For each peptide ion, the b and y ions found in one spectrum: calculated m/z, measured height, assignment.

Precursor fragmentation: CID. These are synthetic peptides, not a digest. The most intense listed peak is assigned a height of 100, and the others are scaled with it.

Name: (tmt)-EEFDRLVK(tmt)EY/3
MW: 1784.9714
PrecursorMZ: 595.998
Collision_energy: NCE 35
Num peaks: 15
359.213 6 b1
453.730 17 b5(2+)
488.255 19 b2
510.272 9 b6(2+)
518.821 100 y6(2+)
559.806 7 b7(2+)
576.335 4 y7(2+)
635.324 6 b3
649.869 17 y8(2+)
668.382 15 y3
714.390 16 y9(2+)
750.351 44 b4
767.450 11 y4
880.534 12 y5
1036.635 1 y6

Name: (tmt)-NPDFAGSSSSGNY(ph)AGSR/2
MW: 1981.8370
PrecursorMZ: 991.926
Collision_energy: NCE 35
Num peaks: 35
319.172 2 y3
344.213 40 b1
390.210 2 y4
441.266 4 b2
446.171 1 y8(2+)
489.687 1 y9(2+)
533.203 1 y10(2+)
556.293 100 b3
633.239 2 y5
703.361 21 b4
747.282 7 y6
771.796 3 y15(2+)
774.398 29 b5
804.304 19 y7
820.323 4 y16(2+)
831.420 16 b6
891.336 15 y8
918.452 19 b7
978.368 8 y9
1005.484 8 b8
1065.400 12 y10
1092.516 7 b9
1152.432 9 y11
1179.548 10 b10
1209.453 24 y12
1236.569 3 b11
1280.490 13 y13
1350.612 7 b12
1427.559 65 y14
1542.586 7 y15
1593.642 4 b13
1639.638 44 y16
1664.679 2 b14
1721.701 1 b15
1808.733 5 b16

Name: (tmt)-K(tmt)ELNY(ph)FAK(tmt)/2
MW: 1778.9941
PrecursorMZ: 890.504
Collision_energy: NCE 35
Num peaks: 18
376.276 49 y1
447.313 21 y2
472.302 14 b4(2+)
476.231 2 y5(2+)
587.428 72 b1
594.381 25 y3
667.352 4 b6(2+)
702.870 22 b7(2+)
716.471 100 b2
829.555 45 b3
837.411 25 y4
943.598 27 b4
951.454 38 y5
1064.538 58 y6
1186.627 12 b5
1193.581 29 y7
1333.696 25 b6
1404.733 37 b7

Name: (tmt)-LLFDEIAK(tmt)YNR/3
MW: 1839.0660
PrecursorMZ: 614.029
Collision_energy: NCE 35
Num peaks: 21
175.119 1 y1
289.162 1 y2
343.254 12 b1
405.245 2 y4(2+)
440.764 6 y5(2+)
452.225 3 y3
456.338 12 b2
497.306 58 y6(2+)
561.827 100 y7(2+)
603.407 6 b3
619.341 2 y8(2+)
692.875 11 y9(2+)
694.931 22 b8(2+)
718.434 76 b4
749.417 24 y10(2+)
776.463 10 b9(2+)
809.483 1 y4
833.484 38 b10(2+)
847.476 26 b5
880.520 3 y5
960.560 3 b6

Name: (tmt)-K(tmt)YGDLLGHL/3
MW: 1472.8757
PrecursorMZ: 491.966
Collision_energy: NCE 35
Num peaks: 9
269.161 3 y2
326.182 2 y3
439.266 35 y4
461.774 16 b4(2+)
518.316 6 b5(2+)
552.350 3 y5
574.858 23 b6(2+)
603.368 100 b7(2+)
671.898 12 b8(2+)

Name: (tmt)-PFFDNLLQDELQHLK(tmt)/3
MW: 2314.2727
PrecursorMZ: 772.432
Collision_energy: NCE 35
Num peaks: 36
245.184 3 y2(2+)
313.713 27 y3(2+)
376.276 95 y1
377.742 21 y4(2+)
434.284 9 y5(2+)
474.291 10 b2
489.360 100 y2
498.806 20 y6(2+)
556.319 11 y7(2+)
620.348 7 y8(2+)
621.360 11 b3
626.419 92 y3
676.890 8 y9(2+)
733.432 10 y10(2+)
736.387 45 b4
754.477 49 y4
790.454 21 y11(2+)
847.967 7 y12(2+)
850.430 25 b5
867.561 15 y5
913.967 54 b13(2+)
921.502 4 y13(2+)
963.514 48 b6
970.509 47 b14(2+)
995.036 2 y14(2+)
996.604 8 y6
1076.598 48 b7
1111.631 14 y7
1204.656 17 b8
1239.689 6 y8
1319.683 21 b9
1352.774 1 y9
1448.726 11 b10
1561.810 9 b11
1579.901 2 y11
1689.869 16 b12

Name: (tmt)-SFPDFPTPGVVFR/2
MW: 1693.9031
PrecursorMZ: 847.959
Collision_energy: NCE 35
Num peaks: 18
317.202 9 b1
421.256 1 y3
436.753 10 y8(2+)
464.271 19 b2
674.398 9 y6
676.350 92 b4
689.861 2 y12(2+)
775.446 2 y7
823.419 12 b5
872.499 18 y8
1019.567 100 y9
1021.519 12 b7
1134.594 2 y10
1231.647 34 y11
1274.662 3 b10
1373.730 2 b11
1378.715 6 y12
1520.799 4 b12

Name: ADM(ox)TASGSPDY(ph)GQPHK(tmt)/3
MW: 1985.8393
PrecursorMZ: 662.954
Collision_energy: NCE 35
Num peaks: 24
257.171 1 y2(2+)
305.697 2 y3(2+)
334.107 5 b3
376.276 9 y1
398.237 2 y5(2+)
435.154 4 b4
506.192 14 b5
513.335 4 y2
519.752 9 y6(2+)
577.266 11 y7(2+)
593.224 8 b6
610.387 17 y3
625.792 35 y8(2+)
650.245 5 b7
669.308 3 y9(2+)
697.819 56 y10(2+)
737.277 13 b8
738.446 2 y4
741.335 100 y11(2+)
776.853 22 y12(2+)
795.467 1 y5
827.377 17 y13(2+)
834.330 2 b9
949.357 2 b10

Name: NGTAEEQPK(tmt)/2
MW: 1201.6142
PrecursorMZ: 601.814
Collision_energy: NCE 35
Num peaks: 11
273.119 3 b3
344.156 2 b4
376.276 10 y1
465.758 3 y6(2+)
473.199 100 b5
516.282 3 y7(2+)
544.793 3 y8(2+)
730.300 44 b7
827.353 1 b8
859.472 11 y5
930.509 9 y6

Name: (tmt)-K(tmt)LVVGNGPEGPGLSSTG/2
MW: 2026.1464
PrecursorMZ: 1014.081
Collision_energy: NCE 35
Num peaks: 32
351.151 1 y4
587.428 17 b1
612.397 3 b8(2+)
618.309 27 y7
675.331 28 y8
676.919 29 b9(2+)
700.512 17 b2
705.429 38 b10(2+)
753.956 8 b11(2+)
782.467 46 b12(2+)
799.581 39 b3
804.373 1 y9
839.009 100 b13(2+)
882.525 64 b14(2+)
898.649 66 b4
901.426 20 y10
926.041 19 b15(2+)
955.670 15 b5
958.448 36 y11
976.565 17 b16(2+)
1069.713 42 b6
1072.491 3 y12
1126.735 30 b7
1129.512 20 y13
1223.788 2 b8
1228.580 9 y14
1327.649 1 y15
1352.830 59 b9
1409.852 43 b10
1440.733 3 y16
1563.926 2 b12
1677.010 2 b13

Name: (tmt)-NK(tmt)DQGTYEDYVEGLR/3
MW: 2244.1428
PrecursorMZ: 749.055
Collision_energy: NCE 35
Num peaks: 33
344.213 3 b1
345.224 16 y3
351.239 4 b2(2+)
408.753 100 b3(2+)
472.782 11 b4(2+)
474.267 4 y4
501.293 9 b5(2+)
551.816 13 b6(2+)
573.336 6 y5
622.793 1 y10(2+)
633.348 12 b7(2+)
697.869 22 b8(2+)
701.471 4 b2
715.333 5 y12(2+)
736.399 55 y6
755.383 34 b9(2+)
772.847 1 y13(2+)
816.498 9 b3
836.915 22 b10(2+)
851.426 12 y7
886.449 19 b11(2+)
944.557 3 b4
950.970 40 b12(2+)
979.481 21 b13(2+)
980.468 12 y8
1001.578 1 b5
1036.023 20 b14(2+)
1143.532 8 y9
1244.579 3 y10
1301.601 8 y11
1394.732 1 b8
1429.659 17 y12
1544.686 2 y13

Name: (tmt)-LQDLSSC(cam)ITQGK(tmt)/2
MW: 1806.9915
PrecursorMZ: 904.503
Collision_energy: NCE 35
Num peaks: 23
343.254 12 b1
376.276 9 y1
433.297 19 y2
471.313 12 b2
561.356 11 y3
586.340 100 b3
662.403 29 y4
699.424 22 b4
733.380 1 y11(2+)
775.488 9 y5
786.456 15 b5
873.488 13 b6
935.518 12 y6
1022.550 19 y7
1033.519 11 b7
1109.582 33 y8
1146.603 13 b8
1222.666 74 y9
1247.650 9 b9
1337.693 14 y10
1375.709 11 b10
1432.730 6 b11
1465.752 16 y11

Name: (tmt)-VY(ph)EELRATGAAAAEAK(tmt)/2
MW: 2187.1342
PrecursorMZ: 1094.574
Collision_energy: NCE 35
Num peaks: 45
329.239 6 b1
376.276 58 y1
447.313 92 y2
459.266 13 y8(2+)
509.790 2 y9(2+)
545.309 2 y10(2+)
572.268 13 b2
576.355 37 y3
623.359 2 y11(2+)
636.315 4 b8(2+)
647.393 56 y4
664.826 2 b9(2+)
679.901 13 y12(2+)
700.345 16 b10(2+)
701.311 28 b3
718.430 67 y5
735.863 26 b11(2+)
744.423 10 y13(2+)
771.382 15 b12(2+)
789.467 56 y6
806.900 8 b13(2+)
808.944 7 y14(2+)
830.353 60 b4
860.504 42 y7
871.422 24 b14(2+)
906.940 17 b15(2+)
917.525 100 y8
930.459 19 y15(2+)
943.438 35 b5
1018.573 51 y9
1099.539 13 b6
1170.576 36 b7
1245.711 26 y11
1271.623 12 b8
1328.645 10 b9
1358.795 67 y12
1399.682 40 b10
1470.719 57 b11
1487.838 28 y13
1541.756 40 b12
1612.793 36 b13
1616.880 8 y14
1741.836 59 b14
1812.873 32 b15
1859.910 10 y15

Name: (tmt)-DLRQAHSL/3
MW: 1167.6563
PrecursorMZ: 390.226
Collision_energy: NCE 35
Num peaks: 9
132.102 1 y1
219.134 10 y2
307.695 1 b3(2+)
345.197 100 b1
356.193 8 y3
407.243 3 b5(2+)
412.741 68 y7(2+)
475.772 21 b6(2+)
519.288 12 b7(2+)